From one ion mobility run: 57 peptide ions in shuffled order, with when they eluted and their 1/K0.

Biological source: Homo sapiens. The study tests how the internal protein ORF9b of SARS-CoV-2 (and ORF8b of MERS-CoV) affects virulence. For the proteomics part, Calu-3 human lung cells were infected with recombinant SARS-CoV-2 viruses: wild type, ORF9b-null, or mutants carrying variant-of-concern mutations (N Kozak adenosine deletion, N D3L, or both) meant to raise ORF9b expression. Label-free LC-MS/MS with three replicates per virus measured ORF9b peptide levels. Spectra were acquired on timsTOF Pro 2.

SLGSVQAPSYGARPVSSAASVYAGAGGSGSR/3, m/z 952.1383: 33.5 min, 1/K0 1.193
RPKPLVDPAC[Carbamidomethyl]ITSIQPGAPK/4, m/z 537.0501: 32.8 min, 1/K0 0.866
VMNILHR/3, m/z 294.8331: 18.6 min, 1/K0 0.673
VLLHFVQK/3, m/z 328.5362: 23.8 min, 1/K0 0.737
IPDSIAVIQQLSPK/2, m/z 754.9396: 44.4 min, 1/K0 1.053
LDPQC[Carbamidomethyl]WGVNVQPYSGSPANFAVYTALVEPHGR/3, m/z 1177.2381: 50.4 min, 1/K0 1.163
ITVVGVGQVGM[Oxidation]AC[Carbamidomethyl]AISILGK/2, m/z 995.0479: 46.9 min, 1/K0 1.196
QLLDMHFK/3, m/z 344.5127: 31.1 min, 1/K0 0.713
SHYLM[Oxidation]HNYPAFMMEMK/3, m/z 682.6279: 33.7 min, 1/K0 0.939
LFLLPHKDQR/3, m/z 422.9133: 22.0 min, 1/K0 0.768
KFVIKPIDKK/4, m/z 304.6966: 12.1 min, 1/K0 0.706
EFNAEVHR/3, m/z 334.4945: 12.3 min, 1/K0 0.684
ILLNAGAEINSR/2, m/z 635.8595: 30.9 min, 1/K0 0.967
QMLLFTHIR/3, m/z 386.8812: 34.3 min, 1/K0 0.756
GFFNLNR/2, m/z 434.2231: 33.0 min, 1/K0 0.802
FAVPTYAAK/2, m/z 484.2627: 28.5 min, 1/K0 0.829
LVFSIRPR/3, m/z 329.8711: 27.2 min, 1/K0 0.718
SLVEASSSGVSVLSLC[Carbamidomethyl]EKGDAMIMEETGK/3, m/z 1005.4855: 46.1 min, 1/K0 1.227
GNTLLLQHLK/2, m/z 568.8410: 25.4 min, 1/K0 0.934
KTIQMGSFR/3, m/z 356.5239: 17.6 min, 1/K0 0.725
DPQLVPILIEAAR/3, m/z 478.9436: 49.6 min, 1/K0 0.807
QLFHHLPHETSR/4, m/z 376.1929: 13.1 min, 1/K0 0.725
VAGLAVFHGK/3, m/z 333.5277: 22.8 min, 1/K0 0.723
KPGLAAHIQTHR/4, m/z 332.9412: 9.6 min, 1/K0 0.688
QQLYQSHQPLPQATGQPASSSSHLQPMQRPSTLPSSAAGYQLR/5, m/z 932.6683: 34.4 min, 1/K0 1.123
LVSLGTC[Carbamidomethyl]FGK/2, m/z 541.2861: 32.8 min, 1/K0 0.880
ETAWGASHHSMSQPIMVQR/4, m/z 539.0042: 25.0 min, 1/K0 0.854
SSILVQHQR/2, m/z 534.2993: 10.4 min, 1/K0 0.876
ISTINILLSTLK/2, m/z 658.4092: 50.6 min, 1/K0 0.978
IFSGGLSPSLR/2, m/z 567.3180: 34.1 min, 1/K0 0.892
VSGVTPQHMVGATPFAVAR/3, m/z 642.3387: 35.4 min, 1/K0 0.974
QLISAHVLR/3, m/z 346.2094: 23.1 min, 1/K0 0.754
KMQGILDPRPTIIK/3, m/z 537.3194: 29.5 min, 1/K0 0.885
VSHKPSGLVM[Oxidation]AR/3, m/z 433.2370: 9.5 min, 1/K0 0.779
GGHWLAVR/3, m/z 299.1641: 17.6 min, 1/K0 0.707
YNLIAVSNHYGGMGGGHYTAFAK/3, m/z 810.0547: 35.9 min, 1/K0 1.068
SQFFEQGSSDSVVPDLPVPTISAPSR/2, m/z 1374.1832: 49.6 min, 1/K0 1.357
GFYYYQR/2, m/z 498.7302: 24.2 min, 1/K0 0.841
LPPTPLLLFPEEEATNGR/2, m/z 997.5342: 50.4 min, 1/K0 1.152
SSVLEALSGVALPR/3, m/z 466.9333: 47.5 min, 1/K0 0.820
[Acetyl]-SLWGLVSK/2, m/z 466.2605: 49.9 min, 1/K0 0.820
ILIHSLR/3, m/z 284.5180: 19.3 min, 1/K0 0.695
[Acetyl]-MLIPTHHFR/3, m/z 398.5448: 31.2 min, 1/K0 0.727
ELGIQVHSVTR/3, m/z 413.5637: 23.2 min, 1/K0 0.791
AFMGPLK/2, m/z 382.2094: 25.7 min, 1/K0 0.753
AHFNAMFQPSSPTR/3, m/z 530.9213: 26.2 min, 1/K0 0.849
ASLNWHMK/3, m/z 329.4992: 20.0 min, 1/K0 0.701
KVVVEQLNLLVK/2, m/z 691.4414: 37.1 min, 1/K0 1.022
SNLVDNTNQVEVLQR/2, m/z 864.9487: 32.8 min, 1/K0 1.080
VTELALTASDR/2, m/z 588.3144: 26.4 min, 1/K0 0.898
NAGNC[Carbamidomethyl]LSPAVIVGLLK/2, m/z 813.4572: 50.2 min, 1/K0 1.075
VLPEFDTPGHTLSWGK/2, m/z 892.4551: 39.5 min, 1/K0 1.138
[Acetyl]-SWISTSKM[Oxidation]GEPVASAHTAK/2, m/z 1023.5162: 45.3 min, 1/K0 1.285
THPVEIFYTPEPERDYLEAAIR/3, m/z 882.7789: 43.2 min, 1/K0 1.050
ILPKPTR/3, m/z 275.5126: 10.7 min, 1/K0 0.677
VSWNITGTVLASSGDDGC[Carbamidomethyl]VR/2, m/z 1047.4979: 43.4 min, 1/K0 1.201
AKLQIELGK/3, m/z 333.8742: 22.0 min, 1/K0 0.741